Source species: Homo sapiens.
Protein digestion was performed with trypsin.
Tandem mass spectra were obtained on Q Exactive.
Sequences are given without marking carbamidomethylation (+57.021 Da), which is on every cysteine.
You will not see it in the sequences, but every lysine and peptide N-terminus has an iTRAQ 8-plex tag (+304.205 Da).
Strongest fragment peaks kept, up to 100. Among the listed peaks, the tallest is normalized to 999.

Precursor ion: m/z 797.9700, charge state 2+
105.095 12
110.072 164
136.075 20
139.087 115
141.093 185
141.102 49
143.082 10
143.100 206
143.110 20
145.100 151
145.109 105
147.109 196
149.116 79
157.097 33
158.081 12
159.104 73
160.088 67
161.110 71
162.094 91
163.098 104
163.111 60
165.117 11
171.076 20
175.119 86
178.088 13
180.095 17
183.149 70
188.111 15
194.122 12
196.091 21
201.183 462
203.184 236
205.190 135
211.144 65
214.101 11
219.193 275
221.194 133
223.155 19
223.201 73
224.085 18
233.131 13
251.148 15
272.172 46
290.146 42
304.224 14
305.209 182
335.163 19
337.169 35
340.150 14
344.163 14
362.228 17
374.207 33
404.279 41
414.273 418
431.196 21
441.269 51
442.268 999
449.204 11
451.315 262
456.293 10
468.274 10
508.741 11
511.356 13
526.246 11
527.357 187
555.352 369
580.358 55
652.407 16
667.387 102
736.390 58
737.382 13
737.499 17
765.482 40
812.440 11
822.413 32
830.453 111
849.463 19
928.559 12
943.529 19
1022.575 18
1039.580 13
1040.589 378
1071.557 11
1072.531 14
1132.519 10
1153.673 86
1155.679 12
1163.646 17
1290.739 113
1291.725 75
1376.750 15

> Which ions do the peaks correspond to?
y1 +K (451.315); y2 +E (580.358); y3 +S (667.387); y4 +Y (830.453); y5 +I (943.529); y6 +P (1040.589); y7 +L (1153.673); b1 +H (442.268); b2 +L (555.352); b3 +P (652.407); b4 +I (765.482); b5 +Y (928.559); y4-H2O (812.440); y6-H2O (1022.575); a1 (414.273); a2 (527.357); a4 (737.499); int LP-CO (183.149); int LP (211.144); int PIY (374.207); imm H (110.072); imm Y (136.075); cleaved tag (305.209)

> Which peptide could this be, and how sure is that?
HLPIYSEK, probability 0.99

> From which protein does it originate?
Myosin-11 (MYH11, P35749), residues 130 to 137.

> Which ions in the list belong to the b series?
b1, b2, b3, b4 and b5.